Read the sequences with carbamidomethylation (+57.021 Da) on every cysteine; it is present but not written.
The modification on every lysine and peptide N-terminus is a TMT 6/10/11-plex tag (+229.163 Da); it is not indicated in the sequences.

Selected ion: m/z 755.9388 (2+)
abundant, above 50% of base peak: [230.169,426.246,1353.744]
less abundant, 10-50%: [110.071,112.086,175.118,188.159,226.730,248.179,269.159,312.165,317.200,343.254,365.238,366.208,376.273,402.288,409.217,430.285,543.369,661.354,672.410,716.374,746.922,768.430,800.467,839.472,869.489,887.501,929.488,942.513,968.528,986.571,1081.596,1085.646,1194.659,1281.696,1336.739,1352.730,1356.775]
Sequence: SILEAGSVVPPGR, probability 99%
Formula: C64[13C]4H116N17[15N]O20
Theoretical neutral mass: 1509.8718 Da
Error: -5.8 ppm
Explained intensity: 60%
Cleavages seen: 10 of 12
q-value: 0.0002
Precursor neutral mass: 1509.863 Da
Residues whose order the peaks leave open: P10-G12
Assigned peaks:
mz,ion
112.086,immonium R-NH3
175.118,y1
230.169,tag ion
312.165,y3-NH3
317.200,b1
402.288,a2
409.217,y4-NH3
426.246,y4
430.285,b2
543.369,b3
672.410,b4
768.430,y8
800.467,b6
839.472,y9
869.489,b7-H2O
887.501,b7
968.528,y10
986.571,b8
1081.596,y11
1085.646,b9

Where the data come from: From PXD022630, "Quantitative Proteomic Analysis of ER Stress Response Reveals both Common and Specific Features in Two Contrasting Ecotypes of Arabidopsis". Sample origin: Arabidopsis thaliana. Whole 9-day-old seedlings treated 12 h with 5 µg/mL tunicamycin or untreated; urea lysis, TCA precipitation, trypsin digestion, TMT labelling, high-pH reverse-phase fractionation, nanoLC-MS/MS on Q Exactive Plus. Experimental condition: material: whole seedlings. The proteins underwent trypsin digestion. The peptide ions were fragmented by HCD.